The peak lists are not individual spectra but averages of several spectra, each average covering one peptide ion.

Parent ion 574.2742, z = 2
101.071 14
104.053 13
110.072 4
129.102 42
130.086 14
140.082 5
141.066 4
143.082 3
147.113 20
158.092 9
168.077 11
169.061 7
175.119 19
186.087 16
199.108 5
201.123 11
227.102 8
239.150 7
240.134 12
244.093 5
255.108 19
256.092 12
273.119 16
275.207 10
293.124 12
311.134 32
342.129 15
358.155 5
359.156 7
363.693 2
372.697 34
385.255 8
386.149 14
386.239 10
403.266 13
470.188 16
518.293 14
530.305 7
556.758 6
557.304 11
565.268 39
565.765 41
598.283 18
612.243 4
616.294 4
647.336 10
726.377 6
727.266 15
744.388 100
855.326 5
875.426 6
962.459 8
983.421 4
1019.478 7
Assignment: QGSMPEDQKK
Confidence in the match: near certain, 99%
Competing matches: none found
Chemical formula: C46H78N14O18S
Intensity explained: 80%
Residues whose order the peaks leave open: none
Identified fragments: 147.113: y1, 275.207: y2, 403.266: y3, 518.293: y4, 647.336: y5, 744.388: y6, 372.697: y6++, 875.426: y7, 962.459: y8, 1019.478: y9, 186.087: b2, 273.119: b3, 129.102: y1-H2O, 130.086: y1-NH3, 385.255: y3-H2O, 386.239: y3-NH3, 726.377: y6-H2O, 363.693: y6-H2O++, 168.077: b2-H2O, 169.061: b2-NH3, 255.108: b3-H2O, 256.092: b3-NH3, 386.149: b4-H2O, 612.243: b6-H2O, 727.266: b7-H2O, 855.326: b8-H2O, 983.421: b9-H2O, 101.071: a1, 158.092: a2, 565.268: p-H2O++, 565.765: p-NH3++, 199.108: int(PE-CO), 227.102: int(PE), 244.093: int(DQ), 342.129: int(PED), 470.188: int(PEDQ), 598.283: int(PEDQK), 104.053: Imm-M

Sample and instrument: The sample was taken from Escherichia coli. The peptide ions were fragmented by HCD.